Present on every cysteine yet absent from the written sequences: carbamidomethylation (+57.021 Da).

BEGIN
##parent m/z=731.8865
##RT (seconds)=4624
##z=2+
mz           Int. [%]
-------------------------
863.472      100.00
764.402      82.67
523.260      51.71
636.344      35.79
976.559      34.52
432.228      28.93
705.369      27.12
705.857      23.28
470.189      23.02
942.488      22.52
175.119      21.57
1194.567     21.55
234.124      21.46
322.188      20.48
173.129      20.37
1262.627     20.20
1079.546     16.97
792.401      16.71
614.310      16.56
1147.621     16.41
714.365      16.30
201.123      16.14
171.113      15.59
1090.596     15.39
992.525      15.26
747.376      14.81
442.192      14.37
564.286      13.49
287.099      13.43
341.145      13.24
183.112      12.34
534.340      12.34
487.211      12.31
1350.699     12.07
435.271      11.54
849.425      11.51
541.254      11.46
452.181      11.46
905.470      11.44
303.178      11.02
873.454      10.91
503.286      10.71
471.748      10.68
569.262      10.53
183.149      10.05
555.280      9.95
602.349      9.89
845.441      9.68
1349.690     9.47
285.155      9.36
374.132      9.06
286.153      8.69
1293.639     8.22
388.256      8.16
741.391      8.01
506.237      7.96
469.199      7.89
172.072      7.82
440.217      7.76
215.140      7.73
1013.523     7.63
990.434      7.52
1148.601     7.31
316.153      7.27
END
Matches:
1. LSDGNLVQLGYGAR: 99%
PTMs: none; Formula: C63H103N19O21; Precursor mass error: +0.6 ppm; Share of listed intensity explained: 54%; Cleavages seen: 11 of 13; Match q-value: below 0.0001; Observed mass: 1461.758 Da; Order not fixed by the main ion series: G10-Y11, G12-A13
Fragment ions: 175.119: y(1) | 303.178: y(3) | 523.260: y(5) | 636.344: y(6) | 764.402: y(7) | 863.472: y(8) | 976.559: y(9) | 1090.596: y(10) | 1147.621: y(11) | 1262.627: y(12) | 1349.690: y(13) | 201.123: b(2) | 316.153: b(3) | 487.211: b(5) | 286.153: y(3)-17 | 506.237: y(5)-17 | 747.376: y(7)-17 | 183.112: b(2)-18 | 469.199: b(5)-18 | 470.189: b(5)-17 | 173.129: a(2) | 171.113: int LG | 172.072: int GN | 285.155: int GNL | 287.099: int DGN | 374.132: int SDGN | 1350.699: y(13) isotope
Apparently also in the isolation window: LAHIVPNHETDVTAESVVAPNEVEQVK (4+, m/z 732.13): 322.188: b(3) | 435.271: b(4) | 534.340: b(5) | 602.349: y(5) | 845.441: y(7) | 942.488: y(8) | 1013.523: y(9)

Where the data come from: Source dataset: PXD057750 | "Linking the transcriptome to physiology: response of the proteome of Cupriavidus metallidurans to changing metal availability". Source species: Cupriavidus metallidurans CH34. Recorded for this sample: medium: Tris-buffered mineral salt medium with sodium gluconate. Proteolytic enzyme: trypsin. Instrument = Orbitrap Exploris 480; fragmentation = HCD.